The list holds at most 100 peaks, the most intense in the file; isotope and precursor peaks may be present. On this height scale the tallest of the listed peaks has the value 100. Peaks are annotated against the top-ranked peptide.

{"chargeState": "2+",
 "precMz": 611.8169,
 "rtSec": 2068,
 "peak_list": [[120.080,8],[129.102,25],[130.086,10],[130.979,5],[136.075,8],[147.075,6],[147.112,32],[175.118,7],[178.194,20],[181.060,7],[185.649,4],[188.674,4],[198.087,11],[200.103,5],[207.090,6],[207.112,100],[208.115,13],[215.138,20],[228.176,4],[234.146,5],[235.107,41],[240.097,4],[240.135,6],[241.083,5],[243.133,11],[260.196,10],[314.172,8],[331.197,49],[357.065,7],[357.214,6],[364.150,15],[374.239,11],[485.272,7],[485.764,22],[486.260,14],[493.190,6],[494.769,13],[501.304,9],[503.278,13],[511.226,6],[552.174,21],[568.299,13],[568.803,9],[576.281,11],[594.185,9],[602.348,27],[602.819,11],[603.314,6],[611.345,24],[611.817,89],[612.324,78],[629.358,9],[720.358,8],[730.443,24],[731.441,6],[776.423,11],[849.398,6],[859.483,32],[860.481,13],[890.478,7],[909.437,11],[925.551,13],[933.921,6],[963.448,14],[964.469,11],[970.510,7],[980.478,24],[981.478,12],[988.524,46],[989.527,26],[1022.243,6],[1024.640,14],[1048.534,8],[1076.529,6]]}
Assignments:
120.080 immonium F
129.102 y1-H2O
130.086 y1-NH3
147.112 y1
207.112 a2
208.115 a2 isotope
235.107 b2
260.196 y2
357.214 y3-NH3
364.150 b3
374.239 y3
485.272 y4-H2O
485.764 y8-H2O(2+)
493.190 b4
494.769 y8(2+)
503.278 y4
568.299 y9(2+)
568.803 y9(2+) isotope
602.348 y5
602.819 p-H2O(2+)
611.817 p(2+)
612.324 p(2+) isotope
720.358 b6
730.443 y6
731.441 y6 isotope
849.398 b7
859.483 y7
860.481 y7 isotope
963.448 b8
970.510 y8-H2O
988.524 y8
989.527 y8 isotope
1048.534 a9
1076.529 b9
Best match: SFEEKVENLK (confidence 0.99)
Modified residues: none
Molecular formula: C54H87N13O19
Intensity explained: 64%
Organism: Homo sapiens
Observed mass: 1221.619 Da

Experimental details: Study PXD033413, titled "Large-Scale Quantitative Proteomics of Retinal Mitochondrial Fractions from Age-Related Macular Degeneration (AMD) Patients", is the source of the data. The biological source of the sample is Homo sapiens. Sample details: material: retinal pigment epithelium, organelle-enriched fraction; clinical group: no AMD (Minnesota Grading System stage 1). The peptides come from proteins digested with trypsin. The data come from Orbitrap Fusion Lumos.